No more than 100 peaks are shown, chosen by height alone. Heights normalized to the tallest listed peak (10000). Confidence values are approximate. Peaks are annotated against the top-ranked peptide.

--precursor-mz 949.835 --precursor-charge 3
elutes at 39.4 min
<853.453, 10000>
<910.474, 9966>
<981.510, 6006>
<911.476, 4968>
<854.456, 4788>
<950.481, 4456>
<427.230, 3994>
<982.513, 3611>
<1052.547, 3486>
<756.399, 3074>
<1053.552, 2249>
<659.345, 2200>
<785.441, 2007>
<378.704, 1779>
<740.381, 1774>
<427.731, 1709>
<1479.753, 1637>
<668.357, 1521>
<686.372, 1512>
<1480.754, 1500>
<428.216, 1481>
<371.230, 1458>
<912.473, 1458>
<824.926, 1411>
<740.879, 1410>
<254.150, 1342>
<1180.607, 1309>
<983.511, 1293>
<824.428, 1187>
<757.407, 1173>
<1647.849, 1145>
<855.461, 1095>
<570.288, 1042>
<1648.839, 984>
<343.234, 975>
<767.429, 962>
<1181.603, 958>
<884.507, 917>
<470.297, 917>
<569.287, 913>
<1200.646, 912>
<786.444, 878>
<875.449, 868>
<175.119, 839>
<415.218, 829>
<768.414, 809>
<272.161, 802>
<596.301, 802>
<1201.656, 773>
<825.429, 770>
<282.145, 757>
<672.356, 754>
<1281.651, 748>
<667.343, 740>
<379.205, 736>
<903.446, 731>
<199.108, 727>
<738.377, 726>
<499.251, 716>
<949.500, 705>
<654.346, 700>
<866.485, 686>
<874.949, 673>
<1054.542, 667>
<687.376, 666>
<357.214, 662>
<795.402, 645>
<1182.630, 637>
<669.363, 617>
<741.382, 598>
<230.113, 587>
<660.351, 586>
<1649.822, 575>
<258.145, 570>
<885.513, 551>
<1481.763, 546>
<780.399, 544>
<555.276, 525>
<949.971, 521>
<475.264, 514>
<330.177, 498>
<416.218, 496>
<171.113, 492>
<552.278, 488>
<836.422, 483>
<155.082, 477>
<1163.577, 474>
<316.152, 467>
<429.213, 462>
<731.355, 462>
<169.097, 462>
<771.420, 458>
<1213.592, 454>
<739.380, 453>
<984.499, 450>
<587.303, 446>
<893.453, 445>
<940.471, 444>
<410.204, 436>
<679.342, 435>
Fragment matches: 853.45 is y8, 910.47 is y9, 981.51 is y10, 911.48 is y9 iso1, 854.46 is y8 iso1, 427.23 is y8²⁺, 982.51 is y10 iso1, 1052.55 is y11, 756.40 is y7, 1053.55 is y11 iso1, 659.35 is y6, 785.44 is b8, 378.70 is y7²⁺, 740.38 is y15²⁺, 427.73 is y8²⁺ iso1, 1479.75 is y15, 668.36 is b7-H2O, 686.37 is b7, 1480.75 is y15 iso1, 428.22 is int(PTTQ), 371.23 is b4, 912.47 is y9 iso2, 824.93 is y17²⁺ iso1, 740.88 is y15²⁺ iso1, 254.15 is b3-H2O, 1180.61 is y12, 983.51 is y10 iso2, 824.43 is y17²⁺, 757.41 is y7 iso1, 1647.85 is y17, 855.46 is y8 iso2, 570.29 is int(PTTQAA), 1648.84 is y17 iso1, 343.23 is a4, 767.43 is b8-H2O, 1181.60 is y12 iso1, 884.51 is b9, 470.30 is b5, 1200.65 is b12, 786.44 is b8 iso1, 875.45 is y18²⁺ iso1, 175.12 is y1, 415.22 is int(VVSE), 272.16 is b3, 596.30 is int(PAPTTQ), 1201.66 is b12 iso1, 825.43 is y17²⁺ iso2, 282.15 is int(PPS), 1281.65 is y13, 379.21 is y7²⁺ iso1, 199.11 is int(TP), 499.25 is int(PTTQA), 874.95 is y18²⁺, 687.38 is b7 iso1, 357.21 is int(SAVV), 1182.63 is b12-H2O, 669.36 is b7-H2O iso1, 741.38 is y15²⁺ iso2, 230.11 is int(QT), 660.35 is y6 iso1, 258.15 is int(SAV), 885.51 is b9 iso1, 1481.76 is y15 iso2, 475.26 is y4, 330.18 is y6²⁺, 416.22 is int(VVSE) iso1, 171.11 is int(AV), 836.42 is y8-NH3, 155.08 is int(GP), 1163.58 is y12-NH3, 316.15 is int(VSE), 169.10 is int(PA), 893.45 is y9-NH3
What it could be:
#1 LSAVVSEVVSQTPAPTTQAAGPPPSTAQR - confident, 99%
Mods: none
Elemental formula: C122H203N35O43
Theoretical neutral mass: 2846.4774 Da
Share of listed intensity explained: 85%
Cleavages seen: 19 of 28
Order taken from the database: L1-A3, S6-E7, S10-Q11, P13-A14, P15-T16, P24-S25, T26-Q28

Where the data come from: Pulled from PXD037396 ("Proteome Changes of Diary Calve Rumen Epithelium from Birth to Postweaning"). The sample was taken from Bos taurus. Rumen epithelium ground in liquid nitrogen, lysed in urea buffer, reduced, alkylated, acetone precipitated, trypsin digested and C18 desalted. Label-free nanoLC-MS/MS on a C18 column with a Q Exactive HF, data-dependent top-40 HCD. The sample: strain: Holstein; material: rumen epithelium. The digest was prepared with trypsin. The mass spectrometer used was Q Exactive HF, with HCD as the fragmentation method.